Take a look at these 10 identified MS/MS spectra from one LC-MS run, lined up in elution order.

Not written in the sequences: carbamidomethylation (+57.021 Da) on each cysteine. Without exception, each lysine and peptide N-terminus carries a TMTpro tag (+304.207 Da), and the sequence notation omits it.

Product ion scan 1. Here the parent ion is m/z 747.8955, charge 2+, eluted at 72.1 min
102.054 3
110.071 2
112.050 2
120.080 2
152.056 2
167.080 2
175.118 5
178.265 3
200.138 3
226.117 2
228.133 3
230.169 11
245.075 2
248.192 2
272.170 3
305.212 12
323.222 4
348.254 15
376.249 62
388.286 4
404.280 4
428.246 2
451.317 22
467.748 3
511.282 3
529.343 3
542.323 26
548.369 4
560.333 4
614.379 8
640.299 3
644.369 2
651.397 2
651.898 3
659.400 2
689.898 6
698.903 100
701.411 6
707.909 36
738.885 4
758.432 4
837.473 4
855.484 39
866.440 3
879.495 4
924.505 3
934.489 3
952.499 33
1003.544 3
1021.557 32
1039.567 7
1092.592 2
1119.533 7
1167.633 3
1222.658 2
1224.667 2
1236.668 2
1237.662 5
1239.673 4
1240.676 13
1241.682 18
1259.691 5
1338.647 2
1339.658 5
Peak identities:
- 698.90: precursor-H3PO4++
- 376.25: b1
- 855.48: y5
- 1021.56: y7-H3PO4
- 542.32: b3-H3PO4
- 451.32: y1
- 348.25: a1
- 305.21: tag ion
- 614.38: y2
- 1119.53: y7
- 701.41: y3
- 738.89: precursor-H2O++
- 758.43: y4
- 837.47: y5-H2O
- 924.51: y6-H3PO4
- 511.28: y7-H3PO4++
- 640.30: b3
- 428.25: y5++
Best candidate: APS[+79.9663]PGSYK (prob. 99%)

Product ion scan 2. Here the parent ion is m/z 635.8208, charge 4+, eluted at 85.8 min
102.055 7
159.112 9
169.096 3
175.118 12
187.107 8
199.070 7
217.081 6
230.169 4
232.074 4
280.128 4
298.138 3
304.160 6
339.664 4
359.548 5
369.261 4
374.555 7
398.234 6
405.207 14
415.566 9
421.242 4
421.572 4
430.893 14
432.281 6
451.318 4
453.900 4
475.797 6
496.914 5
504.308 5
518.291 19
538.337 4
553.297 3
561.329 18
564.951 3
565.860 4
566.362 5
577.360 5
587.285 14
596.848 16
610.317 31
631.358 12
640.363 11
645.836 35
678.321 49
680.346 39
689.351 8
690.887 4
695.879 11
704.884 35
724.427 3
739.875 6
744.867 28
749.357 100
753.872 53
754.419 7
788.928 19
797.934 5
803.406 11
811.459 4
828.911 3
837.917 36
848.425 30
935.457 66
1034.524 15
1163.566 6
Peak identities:
- 749.36: y6
- 935.46: y8
- 753.87: b9++
- 678.32: y5
- 680.35: b8-H2O++
- 837.92: b11-H2O++
- 704.88: b9-H3PO4++
- 645.84: b7++
- 610.32: b6++
- 848.43: y7
- 744.87: b9-H2O++
- 518.29: y4
- 561.33: b6-H3PO4++
- 596.85: b7-H3PO4++
- 1034.52: y9
- 405.21: y3
- 175.12: y1
- 803.41: b10++
- 640.36: b8-H3PO4++
- 159.11: int(VS-CO)
- 187.11: int(VS)
- 689.35: b8++
- 199.07: int(SE-H2O)
- 102.06: immonium E
- 754.42: b10-H3PO4++
- 432.28: b3-H3PO4++
- 304.16: y2
- 217.08: int(SE)
- 475.80: b4-H3PO4++
- 1163.57: y10
- 504.31: b5-H3PO4++
- 797.93: b11-H3PO4++
- 232.07: int(AC)
- 369.26: b1++
- 339.66: y5++
- 553.30: b5++
- 169.10: int(VS-H2O)
Best candidate: KGS[+79.9663]SGNASEVSVACLTER (prob. 90%); alternatively KGSS[+79.9663]GNASEVSVACLTER (prob. 5%)

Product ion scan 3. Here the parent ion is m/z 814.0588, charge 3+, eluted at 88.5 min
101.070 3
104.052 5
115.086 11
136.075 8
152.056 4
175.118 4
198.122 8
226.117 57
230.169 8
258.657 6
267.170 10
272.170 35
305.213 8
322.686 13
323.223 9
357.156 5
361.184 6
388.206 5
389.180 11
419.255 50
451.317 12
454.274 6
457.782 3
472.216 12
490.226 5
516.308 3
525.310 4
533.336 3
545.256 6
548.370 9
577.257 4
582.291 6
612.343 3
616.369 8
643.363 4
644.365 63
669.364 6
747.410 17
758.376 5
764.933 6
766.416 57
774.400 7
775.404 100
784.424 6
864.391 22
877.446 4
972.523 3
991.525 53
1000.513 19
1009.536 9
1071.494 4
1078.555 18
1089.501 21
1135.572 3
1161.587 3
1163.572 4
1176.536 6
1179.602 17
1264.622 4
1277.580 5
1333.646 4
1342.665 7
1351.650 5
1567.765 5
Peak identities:
- 775.40: b4
- 644.37: b3
- 226.12: int(PQ)
- 766.42: y8-H3PO4
- 991.53: y10-H3PO4
- 419.26: b1
- 272.17: y2
- 864.39: y8
- 1089.50: y10
- 1000.51: b6
- 1078.56: y11-H3PO4
- 1179.60: y12-H3PO4
- 747.41: a4
- 389.18: int(PQY)
- 198.12: int(PQ-CO)
- 136.08: immonium Y
- 305.21: tag ion
- 616.37: a3
- 1342.67: y13-H3PO4
- 669.36: y7-H3PO4
- 454.27: y4-H3PO4
- 545.26: y10++
- 1176.54: y11
- 758.38: b4-NH3
- 1277.58: y12
- 1567.77: y15-H3PO4
- 104.05: immonium M
- 1351.65: b9
- 357.16: int(PQM)
- 490.23: int(PQYT)
- 175.12: y1
- 1163.57: b7
- 525.31: y5-H3PO4
- 1264.62: b8
- 577.26: int(PQYTS)
- 1071.49: y10-H2O
- 1333.65: b9-H2O
- 516.31: b2
- 101.07: immonium Q
- 612.34: y6-H3PO4
- 972.52: a6
Best candidate: NPQMPQYTSPQPGSALS[+79.9663]PR (prob. 99%)

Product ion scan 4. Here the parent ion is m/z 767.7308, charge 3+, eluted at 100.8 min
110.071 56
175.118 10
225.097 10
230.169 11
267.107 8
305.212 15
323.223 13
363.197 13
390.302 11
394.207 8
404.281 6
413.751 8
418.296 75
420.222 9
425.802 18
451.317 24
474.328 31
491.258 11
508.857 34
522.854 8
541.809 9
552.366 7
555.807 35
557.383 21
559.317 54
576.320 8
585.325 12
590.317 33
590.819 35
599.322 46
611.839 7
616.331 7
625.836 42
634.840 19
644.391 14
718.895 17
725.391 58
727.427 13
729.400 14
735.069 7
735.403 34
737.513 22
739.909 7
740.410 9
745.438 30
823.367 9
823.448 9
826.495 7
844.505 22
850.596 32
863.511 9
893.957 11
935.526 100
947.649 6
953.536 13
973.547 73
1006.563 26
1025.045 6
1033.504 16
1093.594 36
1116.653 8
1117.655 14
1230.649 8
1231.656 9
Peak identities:
- 935.53: y9-H3PO4
- 418.30: b1
- 973.55: b6
- 725.39: y7-H3PO4
- 110.07: immonium H
- 559.32: y5
- 599.32: b8++
- 625.84: b9-H2O++
- 1093.59: y11-H3PO4
- 555.81: b7++
- 590.82: b8-H2O++ iso1
- 590.32: b8-H2O++
- 745.44: b4
- 1006.56: y10-H3PO4
- 844.51: b5
- 634.84: b9++
- 1033.50: y9
- 305.21: tag ion
- 644.39: b3
- 363.20: y3
- 727.43: b4-H2O
- 390.30: a1
- 175.12: y1
- 225.10: int(HS)
- 740.41: b11++ iso1
- 823.37: y7
- 1231.66: y12-H3PO4 iso1
- 1230.65: y12-H3PO4
- 267.11: int(EH)
- 826.50: b5-H2O
- 735.07: precursor-H3PO4+++
- 739.91: b11++
Best candidate: LPETVEHSAPLPS[+79.9663]PVSTR (prob. 98%)

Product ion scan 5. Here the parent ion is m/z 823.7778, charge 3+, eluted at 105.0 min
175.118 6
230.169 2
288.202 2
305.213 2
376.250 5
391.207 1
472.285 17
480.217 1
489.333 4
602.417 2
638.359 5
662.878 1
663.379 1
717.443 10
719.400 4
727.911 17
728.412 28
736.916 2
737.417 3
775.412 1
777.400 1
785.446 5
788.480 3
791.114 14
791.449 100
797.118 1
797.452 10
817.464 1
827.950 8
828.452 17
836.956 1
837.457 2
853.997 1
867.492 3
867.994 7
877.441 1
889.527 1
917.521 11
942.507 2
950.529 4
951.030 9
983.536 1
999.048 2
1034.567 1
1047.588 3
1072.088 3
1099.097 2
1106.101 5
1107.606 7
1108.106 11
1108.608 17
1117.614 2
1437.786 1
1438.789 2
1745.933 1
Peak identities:
- 728.41: y14-H3PO4++ iso1
- 472.29: y4
- 727.91: y14-H3PO4++
- 791.11: precursor-H3PO4+++
- 917.52: b6
- 717.44: b4
- 827.95: y16-H3PO4++
- 867.99: b14++ iso1
- 175.12: y1
- 376.25: b1
- 638.36: y6-H3PO4
- 950.53: y9-H3PO4
- 489.33: b2
- 867.49: b14++
- 788.48: b5
- 1047.59: y10-H3PO4
- 999.05: b17-H3PO4++
- 602.42: b3
- 305.21: tag ion
- 288.20: y2
- 889.53: a6
- 663.38: b10++ iso1
- 662.88: b10++
Best candidate: AILDAEPGPRPALQPS[+79.9663]PSIR (prob. 95%)

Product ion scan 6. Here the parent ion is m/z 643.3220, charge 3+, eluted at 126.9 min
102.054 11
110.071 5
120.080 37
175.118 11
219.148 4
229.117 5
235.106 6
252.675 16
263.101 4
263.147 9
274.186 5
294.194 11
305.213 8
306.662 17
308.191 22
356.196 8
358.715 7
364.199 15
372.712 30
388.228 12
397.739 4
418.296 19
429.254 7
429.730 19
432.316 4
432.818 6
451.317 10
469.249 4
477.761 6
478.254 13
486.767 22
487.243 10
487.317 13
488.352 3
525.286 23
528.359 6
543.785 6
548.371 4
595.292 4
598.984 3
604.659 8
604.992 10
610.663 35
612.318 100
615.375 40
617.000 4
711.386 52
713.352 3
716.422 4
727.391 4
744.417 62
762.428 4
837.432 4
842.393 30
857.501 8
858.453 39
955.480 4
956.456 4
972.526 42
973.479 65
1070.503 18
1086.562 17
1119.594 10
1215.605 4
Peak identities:
- 612.32: y5
- 973.48: y8
- 744.42: b4-H3PO4
- 711.39: y6
- 972.53: b6-H3PO4
- 615.38: b3-H3PO4
- 858.45: y7
- 120.08: immonium F
- 610.66: precursor-H3PO4+++
- 842.39: b4
- 525.29: y4
- 418.30: b1
- 429.73: y7++
- 1070.50: b6
- 306.66: y5++
- 1086.56: y9
- 487.32: b2-H3PO4
- 388.23: y3
- 102.05: immonium E
- 175.12: y1
- 487.24: y8++
- 1119.59: b7-H3PO4
- 263.15: y4++
- 356.20: y6++
- 857.50: b5-H3PO4
- 305.21: tag ion
- 543.79: y9++
- 235.11: int(DF-CO)
- 274.19: y2
- 229.12: int(LD)
- 110.07: immonium H
- 955.48: b5
- 263.10: int(DF)
- 956.46: y8-NH3
- 1215.61: y10
- 595.29: y5-NH3
- 713.35: b3
Best candidate: LS[+79.9663]QELDFVSHNVR (prob. 98%)

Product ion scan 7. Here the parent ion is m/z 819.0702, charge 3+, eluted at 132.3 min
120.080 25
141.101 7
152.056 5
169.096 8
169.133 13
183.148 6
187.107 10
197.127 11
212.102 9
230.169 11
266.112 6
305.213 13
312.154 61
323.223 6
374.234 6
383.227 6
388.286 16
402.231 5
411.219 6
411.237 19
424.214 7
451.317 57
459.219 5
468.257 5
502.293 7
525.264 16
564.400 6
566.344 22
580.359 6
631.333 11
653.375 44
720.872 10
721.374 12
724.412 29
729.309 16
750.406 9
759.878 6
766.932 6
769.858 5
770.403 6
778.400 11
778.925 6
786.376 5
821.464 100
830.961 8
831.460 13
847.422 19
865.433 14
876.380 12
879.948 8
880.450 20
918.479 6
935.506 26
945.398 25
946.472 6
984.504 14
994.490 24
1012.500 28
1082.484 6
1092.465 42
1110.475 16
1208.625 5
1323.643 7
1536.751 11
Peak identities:
- 821.46: y5
- 312.15: int(PVD)
- 451.32: y1
- 653.38: y3
- 1092.47: b6-H2O
- 724.41: y4
- 1012.50: b6-H3PO4
- 935.51: y6
- 945.40: b5-H2O
- 120.08: immonium F
- 566.34: y2
- 411.24: y5++
- 729.31: b3
- 525.26: int(PVDVN)
- 1110.48: b6
- 865.43: b5-H3PO4
- 305.21: tag ion
- 169.13: int(PV-CO)
- 876.38: b4
- 1536.75: b11-H3PO4
- 778.40: b4-H3PO4
- 631.33: b3-H3PO4
- 197.13: int(PV)
- 212.10: int(NP)
- 169.10: int(PA)
- 1323.64: b9-H3PO4
- 502.29: b2-H3PO4
- 141.10: int(PA-CO)
- 411.22: int(PVDV)
- 1082.48: a6
- 918.48: y6-NH3
- 402.23: y5-H2O++
- 468.26: y6++
- 1208.63: b8-H3PO4
- 459.22: int(FPVD)
Best candidate: S[+79.9663]QEFSFPVDVNPASDK (prob. 98%)

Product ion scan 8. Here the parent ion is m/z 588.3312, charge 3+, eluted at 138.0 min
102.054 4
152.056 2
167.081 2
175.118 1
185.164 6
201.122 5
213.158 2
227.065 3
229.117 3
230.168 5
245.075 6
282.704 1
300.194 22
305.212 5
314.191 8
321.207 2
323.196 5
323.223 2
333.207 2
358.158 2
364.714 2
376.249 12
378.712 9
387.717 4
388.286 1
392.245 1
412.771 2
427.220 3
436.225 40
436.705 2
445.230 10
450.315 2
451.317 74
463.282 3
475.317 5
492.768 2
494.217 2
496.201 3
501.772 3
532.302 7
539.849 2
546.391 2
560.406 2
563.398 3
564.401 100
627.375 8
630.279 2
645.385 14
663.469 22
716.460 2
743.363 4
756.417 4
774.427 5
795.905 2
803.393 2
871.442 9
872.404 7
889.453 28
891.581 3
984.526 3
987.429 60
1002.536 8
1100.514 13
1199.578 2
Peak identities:
- 564.40: y2
- 451.32: y1
- 987.43: b6
- 889.45: b6-H3PO4
- 663.47: y3
- 645.39: b4-H3PO4
- 1100.51: b7
- 376.25: b1
- 1002.54: b7-H3PO4
- 872.40: b5
- 532.30: b3-H3PO4
- 245.08: int(ED)
- 185.16: int(LV-CO)
- 201.12: int(DL-CO)
- 305.21: tag ion
- 774.43: b5-H3PO4
- 102.05: immonium E
- 743.36: b4
- 229.12: int(DL)
- 891.58: y5
- 463.28: b2
- 227.07: int(ED-H2O)
- 213.16: int(LV)
- 1199.58: b8
- 630.28: b3
- 358.16: int(LED)
- 546.39: y2-H2O
- 282.70: y2++
Best candidate: ASS[+79.9663]LEDLVLK (prob. 95%)

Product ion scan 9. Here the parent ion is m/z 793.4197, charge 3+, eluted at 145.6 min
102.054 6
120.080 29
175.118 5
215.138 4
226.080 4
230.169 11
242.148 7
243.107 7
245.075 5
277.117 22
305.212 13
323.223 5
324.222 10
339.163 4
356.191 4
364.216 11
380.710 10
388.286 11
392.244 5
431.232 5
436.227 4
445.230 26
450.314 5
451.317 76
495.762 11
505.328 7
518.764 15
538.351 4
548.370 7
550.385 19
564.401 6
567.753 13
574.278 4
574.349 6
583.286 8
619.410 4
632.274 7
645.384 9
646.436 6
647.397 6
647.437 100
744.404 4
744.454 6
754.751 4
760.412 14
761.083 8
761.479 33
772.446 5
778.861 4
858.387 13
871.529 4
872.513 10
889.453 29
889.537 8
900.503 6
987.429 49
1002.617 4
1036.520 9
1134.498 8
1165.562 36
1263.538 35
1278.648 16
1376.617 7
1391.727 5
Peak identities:
- 647.44: y3
- 451.32: y1
- 987.43: b6
- 1165.56: b8-H3PO4
- 1263.54: b8
- 761.48: y4
- 120.08: immonium F
- 889.45: b6-H3PO4
- 277.12: int(EF)
- 550.39: y2
- 1278.65: b9-H3PO4
- 760.41: b5-H3PO4
- 858.39: b5
- 305.21: tag ion
- 872.51: y5-NH3
- 324.22: y3++
- 1036.52: b7-H3PO4
- 645.38: b4-H3PO4
- 889.54: y5
- 1134.50: b7
- 242.15: int(LQ)
- 243.11: int(QN)
- 1376.62: b9
- 505.33: b2
- 102.05: immonium E
- 744.45: y4-NH3
- 574.35: b3-H3PO4
- 1391.73: b10-H3PO4
- 392.24: b1
- 245.08: int(DE)
- 356.19: int(LQN)
- 1002.62: y6
Best candidate: SLS[+79.9663]ADEFEILQNPVK (prob. 98%)

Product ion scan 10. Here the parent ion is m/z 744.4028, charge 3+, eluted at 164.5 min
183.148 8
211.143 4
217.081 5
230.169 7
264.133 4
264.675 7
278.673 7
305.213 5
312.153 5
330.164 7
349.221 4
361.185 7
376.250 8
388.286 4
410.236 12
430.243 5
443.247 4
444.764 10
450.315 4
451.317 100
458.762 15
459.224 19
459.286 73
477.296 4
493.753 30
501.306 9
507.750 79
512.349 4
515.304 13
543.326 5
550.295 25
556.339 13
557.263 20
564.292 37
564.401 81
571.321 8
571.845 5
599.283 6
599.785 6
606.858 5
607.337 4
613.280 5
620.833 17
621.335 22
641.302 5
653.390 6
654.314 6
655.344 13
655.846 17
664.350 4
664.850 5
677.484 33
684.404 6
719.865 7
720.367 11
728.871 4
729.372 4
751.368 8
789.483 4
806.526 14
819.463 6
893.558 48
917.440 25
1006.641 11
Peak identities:
- 451.32: y1
- 564.40: y2
- 459.29: b2-H3PO4
- 893.56: y5
- 677.48: y3
- 917.44: b6-H3PO4
- 557.26: b2
- 806.53: y4
- 556.34: b3-H3PO4
- 1006.64: y6
- 183.15: int(PL-CO)
- 751.37: b4
- 376.25: b1
- 330.16: int(LSE)
- 653.39: b4-H3PO4
- 654.31: b3
- 312.15: int(LSE-H2O)
- 305.21: tag ion
- 217.08: int(SE)
- 211.14: int(PL)
- 443.25: int(LLSE)
Best candidate: AT[+79.9663]PPPS[+79.9663]PLLSELLK (prob. 99%)

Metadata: Sample conditions: fraction: 1. Protein cleavage by trypsin. Frag. method: HCD.